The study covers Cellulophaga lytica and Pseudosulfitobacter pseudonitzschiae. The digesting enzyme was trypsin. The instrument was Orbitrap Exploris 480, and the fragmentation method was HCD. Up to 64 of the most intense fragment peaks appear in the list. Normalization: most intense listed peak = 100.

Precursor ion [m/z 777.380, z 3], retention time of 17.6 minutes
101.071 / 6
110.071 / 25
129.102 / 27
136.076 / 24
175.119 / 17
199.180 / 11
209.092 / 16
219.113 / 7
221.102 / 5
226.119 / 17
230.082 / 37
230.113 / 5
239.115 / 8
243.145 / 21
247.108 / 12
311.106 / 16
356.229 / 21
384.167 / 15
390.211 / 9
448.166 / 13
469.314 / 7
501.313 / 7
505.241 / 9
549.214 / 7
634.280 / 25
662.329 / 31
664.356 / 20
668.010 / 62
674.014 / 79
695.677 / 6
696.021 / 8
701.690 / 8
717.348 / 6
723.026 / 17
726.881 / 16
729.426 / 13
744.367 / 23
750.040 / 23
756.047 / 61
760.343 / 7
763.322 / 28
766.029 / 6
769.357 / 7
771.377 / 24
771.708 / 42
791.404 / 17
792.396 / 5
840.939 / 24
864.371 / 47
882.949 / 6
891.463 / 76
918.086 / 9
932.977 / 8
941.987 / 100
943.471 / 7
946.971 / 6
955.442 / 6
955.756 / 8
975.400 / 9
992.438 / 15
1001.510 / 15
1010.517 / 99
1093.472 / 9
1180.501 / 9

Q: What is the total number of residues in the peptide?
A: A total of 19 residues.

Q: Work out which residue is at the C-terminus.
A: Arginine (R)

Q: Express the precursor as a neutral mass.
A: In daltons, 2329.118, from (m/z − 1.00728) × 3.

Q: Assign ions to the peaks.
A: 175.119: y1; 501.313: y4; 729.426: y6; 726.881: y12(2+); 791.404: y13(2+); 840.939: y14(2+); 891.463: y15(2+); 941.987: y16(2+); 1010.517: y17(2+); 674.014: y17(3+); 723.026: y18(3+); 311.106: b2; 448.166: b3; 549.214: b4; 882.949: y15-NH3(2+); 932.977: y16-H2O(2+); 1001.510: y17-H2O(2+); 247.108: b2-CH4SO; 384.167: b3-CH4SO; 756.047: p-CH4SO(3+); 771.377: p-H2O(3+); 771.708: p-NH3(3+); 221.102: int(HT-H2O); 239.115: int(HT); 110.071: Imm-H; 136.076: Imm-Y

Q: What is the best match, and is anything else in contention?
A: YM[Oxidation]HTTVETVHRDDVENVIR (99%)